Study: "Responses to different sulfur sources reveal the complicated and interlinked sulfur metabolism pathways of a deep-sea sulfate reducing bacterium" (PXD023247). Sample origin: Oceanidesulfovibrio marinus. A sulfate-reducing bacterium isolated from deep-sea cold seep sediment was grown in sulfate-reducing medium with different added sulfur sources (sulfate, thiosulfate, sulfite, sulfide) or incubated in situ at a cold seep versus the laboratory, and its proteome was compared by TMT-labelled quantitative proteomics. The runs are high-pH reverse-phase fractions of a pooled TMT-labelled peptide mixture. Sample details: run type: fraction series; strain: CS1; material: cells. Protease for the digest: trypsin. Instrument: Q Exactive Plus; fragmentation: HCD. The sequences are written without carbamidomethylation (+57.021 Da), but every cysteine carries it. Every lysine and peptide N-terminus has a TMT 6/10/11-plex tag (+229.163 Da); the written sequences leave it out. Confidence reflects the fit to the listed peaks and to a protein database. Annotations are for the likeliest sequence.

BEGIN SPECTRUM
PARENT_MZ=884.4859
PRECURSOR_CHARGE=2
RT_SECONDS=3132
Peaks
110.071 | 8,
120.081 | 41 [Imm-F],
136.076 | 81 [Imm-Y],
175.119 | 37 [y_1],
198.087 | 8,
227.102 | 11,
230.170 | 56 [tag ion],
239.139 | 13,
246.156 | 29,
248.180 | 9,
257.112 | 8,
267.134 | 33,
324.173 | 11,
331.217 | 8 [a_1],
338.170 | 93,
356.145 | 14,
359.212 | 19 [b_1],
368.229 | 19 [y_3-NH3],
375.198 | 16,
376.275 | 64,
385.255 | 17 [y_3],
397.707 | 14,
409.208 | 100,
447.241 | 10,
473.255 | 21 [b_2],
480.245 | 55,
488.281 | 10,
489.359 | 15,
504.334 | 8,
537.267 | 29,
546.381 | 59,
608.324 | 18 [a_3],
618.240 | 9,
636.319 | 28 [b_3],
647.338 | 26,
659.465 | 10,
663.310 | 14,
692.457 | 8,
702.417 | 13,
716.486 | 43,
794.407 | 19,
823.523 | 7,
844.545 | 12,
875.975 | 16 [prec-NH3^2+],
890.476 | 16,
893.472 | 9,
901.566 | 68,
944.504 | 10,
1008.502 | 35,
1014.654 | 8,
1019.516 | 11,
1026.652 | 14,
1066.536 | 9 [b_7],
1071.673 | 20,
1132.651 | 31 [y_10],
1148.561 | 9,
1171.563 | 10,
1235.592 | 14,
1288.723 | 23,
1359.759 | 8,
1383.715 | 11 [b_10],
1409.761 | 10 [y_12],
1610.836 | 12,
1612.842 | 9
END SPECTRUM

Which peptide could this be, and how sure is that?
ENYPYGLFAVPLR
Conf.: 99%
Next best: none